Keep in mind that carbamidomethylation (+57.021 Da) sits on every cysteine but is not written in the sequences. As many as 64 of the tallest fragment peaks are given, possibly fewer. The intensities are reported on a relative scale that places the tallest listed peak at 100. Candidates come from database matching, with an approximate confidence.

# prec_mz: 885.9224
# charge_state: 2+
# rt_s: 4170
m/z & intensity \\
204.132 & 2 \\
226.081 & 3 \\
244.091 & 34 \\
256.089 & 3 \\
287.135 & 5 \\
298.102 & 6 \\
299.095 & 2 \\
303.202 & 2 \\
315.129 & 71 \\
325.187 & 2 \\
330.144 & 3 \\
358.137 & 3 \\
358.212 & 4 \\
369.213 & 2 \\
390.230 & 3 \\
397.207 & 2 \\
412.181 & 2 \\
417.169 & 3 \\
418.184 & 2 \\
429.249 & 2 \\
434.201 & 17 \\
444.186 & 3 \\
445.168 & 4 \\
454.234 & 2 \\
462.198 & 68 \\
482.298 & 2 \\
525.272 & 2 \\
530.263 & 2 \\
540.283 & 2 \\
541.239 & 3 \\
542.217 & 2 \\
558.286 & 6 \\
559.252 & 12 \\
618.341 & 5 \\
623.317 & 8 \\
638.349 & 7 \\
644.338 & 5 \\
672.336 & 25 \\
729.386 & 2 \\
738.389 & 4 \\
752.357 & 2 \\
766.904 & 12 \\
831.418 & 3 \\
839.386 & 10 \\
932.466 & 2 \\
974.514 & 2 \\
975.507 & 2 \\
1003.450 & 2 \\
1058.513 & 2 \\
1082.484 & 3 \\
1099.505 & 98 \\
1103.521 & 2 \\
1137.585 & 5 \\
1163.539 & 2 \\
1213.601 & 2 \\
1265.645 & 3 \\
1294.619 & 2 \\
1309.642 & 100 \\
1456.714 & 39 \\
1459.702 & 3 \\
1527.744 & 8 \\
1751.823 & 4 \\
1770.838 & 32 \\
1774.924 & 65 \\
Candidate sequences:
1) NEAFPIPYSEFNNTK - 99%
Modifications: none
Molecular formula: C81H115N19O26
Error: +2.4 ppm
Bonds covered: 8 of 14
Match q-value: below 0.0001
Protein: Starch-binding associating with outer membrane (SAMN05444388_101373, A0A1M5GES7)
Measured neutral mass: 1769.830 Da
Residues the ladder does not order: N1-E2, P7-Y8, F11-K15
Fragment matches: 623.317 is y5; 752.357 is y6; 839.386 is y7; 1099.505 is y9; 1309.642 is y11; 1456.714 is y12; 1527.744 is y13; 244.091 is b2; 315.129 is b3; 462.198 is b4; 559.252 is b5; 672.336 is b6; 1082.484 is y9-NH3; 226.081 is b2-H2O; 298.102 is b3-NH3; 444.186 is b4-H2O; 445.168 is b4-NH3; 541.239 is b5-H2O; 542.217 is b5-NH3; 287.135 is a3; 434.201 is a4; 644.338 is a6; 1770.838 is parent; 330.144 is NNT internal; 358.212 is FPI internal; 429.249 is AFPI internal

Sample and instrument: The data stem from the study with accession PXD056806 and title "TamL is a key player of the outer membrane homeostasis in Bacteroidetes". The specimen is from Flavobacterium johnsoniae. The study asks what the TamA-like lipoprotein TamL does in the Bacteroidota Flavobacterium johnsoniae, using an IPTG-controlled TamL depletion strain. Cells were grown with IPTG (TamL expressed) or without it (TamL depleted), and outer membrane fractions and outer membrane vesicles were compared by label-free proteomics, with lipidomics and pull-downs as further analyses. Protein digestion was performed with trypsin. Recorded on timsTOF Pro.